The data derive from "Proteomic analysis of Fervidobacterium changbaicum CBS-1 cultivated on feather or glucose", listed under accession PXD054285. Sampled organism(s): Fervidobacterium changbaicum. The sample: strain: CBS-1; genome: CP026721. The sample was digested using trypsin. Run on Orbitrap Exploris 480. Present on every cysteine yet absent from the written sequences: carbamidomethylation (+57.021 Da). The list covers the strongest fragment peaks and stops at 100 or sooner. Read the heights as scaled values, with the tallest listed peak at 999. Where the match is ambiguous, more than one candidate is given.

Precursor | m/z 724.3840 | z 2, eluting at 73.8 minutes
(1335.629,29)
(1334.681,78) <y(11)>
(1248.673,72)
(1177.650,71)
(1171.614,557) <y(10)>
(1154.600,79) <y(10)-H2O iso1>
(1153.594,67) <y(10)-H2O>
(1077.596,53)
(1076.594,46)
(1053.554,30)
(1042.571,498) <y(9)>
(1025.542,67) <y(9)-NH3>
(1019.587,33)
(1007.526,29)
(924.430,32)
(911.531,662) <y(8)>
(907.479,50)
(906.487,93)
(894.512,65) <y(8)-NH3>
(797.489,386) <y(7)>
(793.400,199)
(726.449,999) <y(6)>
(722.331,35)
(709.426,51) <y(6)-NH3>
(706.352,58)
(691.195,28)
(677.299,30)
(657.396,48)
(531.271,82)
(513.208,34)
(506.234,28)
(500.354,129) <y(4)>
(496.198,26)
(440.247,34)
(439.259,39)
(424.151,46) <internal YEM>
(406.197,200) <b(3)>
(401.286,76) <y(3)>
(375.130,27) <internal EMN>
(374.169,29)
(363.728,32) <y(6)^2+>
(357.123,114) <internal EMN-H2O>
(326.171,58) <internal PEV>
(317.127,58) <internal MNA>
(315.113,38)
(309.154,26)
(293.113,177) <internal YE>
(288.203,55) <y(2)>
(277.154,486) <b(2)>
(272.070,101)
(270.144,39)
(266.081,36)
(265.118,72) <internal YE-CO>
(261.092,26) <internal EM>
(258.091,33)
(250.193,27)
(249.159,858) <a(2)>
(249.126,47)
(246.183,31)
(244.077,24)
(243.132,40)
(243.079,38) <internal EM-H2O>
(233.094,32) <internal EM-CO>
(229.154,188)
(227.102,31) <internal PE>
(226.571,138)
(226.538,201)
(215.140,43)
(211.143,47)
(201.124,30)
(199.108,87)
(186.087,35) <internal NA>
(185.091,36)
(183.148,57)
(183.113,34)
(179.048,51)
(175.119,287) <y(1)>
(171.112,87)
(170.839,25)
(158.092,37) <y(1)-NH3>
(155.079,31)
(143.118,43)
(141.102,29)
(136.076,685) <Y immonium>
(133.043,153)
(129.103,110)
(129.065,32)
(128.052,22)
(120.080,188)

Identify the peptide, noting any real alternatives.
LYEMNAPEVIIR, confident
Likely co-fragmented peptide: TPATGIIPYMVQR (2+, m/z 723.89): b(2) 199.108, b(3) 270.144, y(6) 793.400, y(7) 906.487, y(9) 1076.594, y(11) 1248.673